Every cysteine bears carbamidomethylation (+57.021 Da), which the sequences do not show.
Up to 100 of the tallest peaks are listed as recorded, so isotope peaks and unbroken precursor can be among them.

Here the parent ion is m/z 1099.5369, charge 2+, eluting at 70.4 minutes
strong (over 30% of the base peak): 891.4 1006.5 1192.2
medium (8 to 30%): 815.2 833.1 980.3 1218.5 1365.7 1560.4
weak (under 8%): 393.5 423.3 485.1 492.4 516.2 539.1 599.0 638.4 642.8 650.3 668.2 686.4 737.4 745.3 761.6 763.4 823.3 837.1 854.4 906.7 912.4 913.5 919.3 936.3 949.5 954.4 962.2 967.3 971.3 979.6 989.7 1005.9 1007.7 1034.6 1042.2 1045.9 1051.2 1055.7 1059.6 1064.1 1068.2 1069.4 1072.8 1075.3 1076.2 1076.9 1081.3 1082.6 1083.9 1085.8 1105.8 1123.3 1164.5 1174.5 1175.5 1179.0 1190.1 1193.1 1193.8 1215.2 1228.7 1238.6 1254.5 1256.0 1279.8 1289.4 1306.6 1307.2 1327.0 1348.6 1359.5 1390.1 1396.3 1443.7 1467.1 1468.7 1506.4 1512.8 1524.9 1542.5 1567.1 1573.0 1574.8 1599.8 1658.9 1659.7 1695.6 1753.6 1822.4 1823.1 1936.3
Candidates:
1. [Formyl]-LDDLNSFFIVDPGVVYNDK (prob. 85%)
2. something unlisted (prob. 15%)
PTMs: formylation on the N-terminus; Error: +0.6 ppm; Cleavages seen: 9 of 18; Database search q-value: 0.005; Species: Verticillium longisporum; Residues the ladder does not order: L1-L4, I9-V10, P12-V14, Y16-K19
Labelled peaks: 485.1 is b4, 539.1 is y4, 638.4 is y5, 686.4 is b6, 815.2 is b7-H2O, 833.1 is b7, 891.4 is y8, 980.3 is b8, 1006.5 is y9, 1007.7 is y9 13C, 1075.3 is b9-H2O, 1076.2 is b9-H2O 13C, 1174.5 is b10-H2O, 1175.5 is b10-H2O 13C, 1192.2 is b10, 1193.1 is b10 13C, 1218.5 is y11, 1289.4 is b11-H2O, 1365.7 is y12, 1560.4 is b14, 1599.8 is y14

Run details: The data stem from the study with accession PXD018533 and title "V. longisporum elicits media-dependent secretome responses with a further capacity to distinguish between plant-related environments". Biological source: Verticillium longisporum. The sample: strain: Vl43; material: culture supernatant (exoproteome); medium: simulated xylem medium; time: 4 days in test medium after 4 days pre-culture. The proteins underwent trypsin digestion. Peptides were fragmented with CID and the spectra were recorded on LTQ Orbitrap Velos. Low-resolution MS/MS; allow 0.5 m/z on fragment masses.